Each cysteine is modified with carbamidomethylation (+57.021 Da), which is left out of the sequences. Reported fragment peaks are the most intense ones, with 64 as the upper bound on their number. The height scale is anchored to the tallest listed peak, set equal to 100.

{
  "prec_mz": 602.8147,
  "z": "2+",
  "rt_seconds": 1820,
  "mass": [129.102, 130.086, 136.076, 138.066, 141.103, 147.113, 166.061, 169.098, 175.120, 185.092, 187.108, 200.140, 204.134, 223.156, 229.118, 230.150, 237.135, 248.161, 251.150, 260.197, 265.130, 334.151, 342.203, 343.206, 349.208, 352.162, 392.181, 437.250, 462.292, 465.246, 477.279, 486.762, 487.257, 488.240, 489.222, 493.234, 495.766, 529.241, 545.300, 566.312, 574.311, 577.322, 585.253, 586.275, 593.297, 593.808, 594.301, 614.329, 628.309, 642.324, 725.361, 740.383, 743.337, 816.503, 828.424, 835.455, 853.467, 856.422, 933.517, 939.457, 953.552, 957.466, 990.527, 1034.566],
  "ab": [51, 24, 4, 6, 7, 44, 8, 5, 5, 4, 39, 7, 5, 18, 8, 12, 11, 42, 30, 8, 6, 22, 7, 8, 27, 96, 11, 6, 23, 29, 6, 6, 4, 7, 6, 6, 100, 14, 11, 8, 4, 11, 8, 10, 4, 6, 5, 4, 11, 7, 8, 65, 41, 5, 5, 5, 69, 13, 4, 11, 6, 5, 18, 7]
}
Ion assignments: 129.102 (y1-H2O) | 130.086 (y1-NH3) | 136.076 (imm Y) | 147.113 (y1) | 187.108 (a2) | 223.156 (int(HL-CO)) | 229.118 (int(DI)) | 230.150 (y2-H2O) | 237.135 (int(VH)) | 248.161 (y2) | 251.150 (int(HL)) | 334.151 (b3-H2O) | 349.208 (y3) | 352.162 (b3) | 392.181 (int(LYD)) | 437.250 (a4) | 462.292 (y4) | 465.246 (b4) | 486.762 (y8-H2O++) | 487.257 (y8-NH3++) | 495.766 (y8++) | 529.241 (int(HLYD)) | 545.300 (y9++) | 577.322 (y5) | 593.808 (parent-H2O++) | 594.301 (parent-NH3++) | 628.309 (b5) | 740.383 (y6) | 743.337 (b6) | 828.424 (a7) | 835.455 (y7-H2O) | 853.467 (y7) | 856.422 (b7) | 939.457 (b8-H2O) | 957.466 (b8) | 990.527 (y8)
Suggested sequence: DVHLYDITTK
How sure: very high
Formula: C54H85N13O18
Monoisotopic mass: 1203.6136 Da
Precursor error: +1.1 ppm
Intensity explained: 84%
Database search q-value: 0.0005

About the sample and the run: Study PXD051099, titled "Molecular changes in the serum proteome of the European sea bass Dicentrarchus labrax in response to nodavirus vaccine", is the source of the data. Origin (species): Dicentrarchus labrax. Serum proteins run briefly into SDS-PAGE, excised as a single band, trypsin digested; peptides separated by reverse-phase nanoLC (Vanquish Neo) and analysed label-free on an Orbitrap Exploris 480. Conditions of this sample: material: blood serum. The enzyme used for digestion was trypsin. Tandem mass spectra were obtained on Orbitrap Exploris 480.